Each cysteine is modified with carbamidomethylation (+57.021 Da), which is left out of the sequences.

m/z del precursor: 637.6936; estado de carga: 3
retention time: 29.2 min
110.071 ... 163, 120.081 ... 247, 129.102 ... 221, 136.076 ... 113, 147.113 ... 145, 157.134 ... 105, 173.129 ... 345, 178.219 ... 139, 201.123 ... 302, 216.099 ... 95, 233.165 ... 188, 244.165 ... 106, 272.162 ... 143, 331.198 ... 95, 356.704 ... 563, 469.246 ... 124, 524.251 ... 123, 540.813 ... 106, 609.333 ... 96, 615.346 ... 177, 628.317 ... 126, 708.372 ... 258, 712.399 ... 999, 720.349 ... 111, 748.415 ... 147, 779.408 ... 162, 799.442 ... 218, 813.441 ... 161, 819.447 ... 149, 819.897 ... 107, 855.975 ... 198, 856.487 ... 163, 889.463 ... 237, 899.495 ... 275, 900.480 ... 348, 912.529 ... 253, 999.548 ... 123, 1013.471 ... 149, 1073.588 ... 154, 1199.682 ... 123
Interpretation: ISIQRVSQVSTPGAGVSPK - 99%
PTMs: none
Theoretical neutral mass: 1910.0585 Da
Mass error: +0.2 ppm
Share of listed intensity explained: 64%
Neutral mass: 1910.059 Da
Cleavage: one end was not made by the enzyme
Order taken from the database: Q4-Q8, G13-V16
Fragment annotation:
129.10 y1-H2O
147.11 y1
173.13 a2
201.12 b2
216.10 int SQ
244.17 y2
331.20 y3
356.70 y8++
469.25 int PGAGVS
540.81 b10-H2O++
615.35 y7
712.40 y8
799.44 y16++
813.44 y9
855.98 y17++
856.49 y17++ isotope
899.50 y18++
900.48 y10
912.53 b8
999.55 y11
1199.68 b11

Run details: Sample conditions: run type: standard; material: synthetic tryptic peptide pool. For these measurements the instrument was Orbitrap Fusion ETD and fragmentation was done by HCD. The sample consists of synthetic peptides.